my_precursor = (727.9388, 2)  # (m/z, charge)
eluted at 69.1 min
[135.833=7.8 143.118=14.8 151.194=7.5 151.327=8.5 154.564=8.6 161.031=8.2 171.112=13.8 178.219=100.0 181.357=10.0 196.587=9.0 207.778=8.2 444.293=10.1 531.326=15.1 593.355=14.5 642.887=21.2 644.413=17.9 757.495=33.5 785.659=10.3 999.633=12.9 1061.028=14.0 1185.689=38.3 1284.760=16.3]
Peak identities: 143.12 -> a2+, 171.11 -> b2+, 444.29 -> y4+, 531.33 -> y5+, 593.36 -> y10++, 642.89 -> y11++, 644.41 -> y6+, 757.50 -> y7+, 999.63 -> y8+, 1185.69 -> y10+, 1284.76 -> y11+
Call: AVVGEK(+114.04)ILSGVIR
Assignment confidence: 99%
Chemical formula: C64H115N19O19; Theoretical neutral mass: 1453.8617 Da; Protein: Syntaxin-binding protein 2 (STXBP2, Q15833); Location: 8-20; Protein's organism: Homo sapiens; Order not shown by the fragments: A1-V2, G4-E5, G10-R13

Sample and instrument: The sample was taken from Homo sapiens. The sample: strain: HEK293T; material: cells; genotype: mysterin ATPase mutant (K2426A/K2775A) overexpression; extract: K-ε-GG ubiquitin remnant peptide enrichment. The digest was prepared with trypsin. MS instrument: Orbitrap Fusion Lumos | fragmentation: HCD.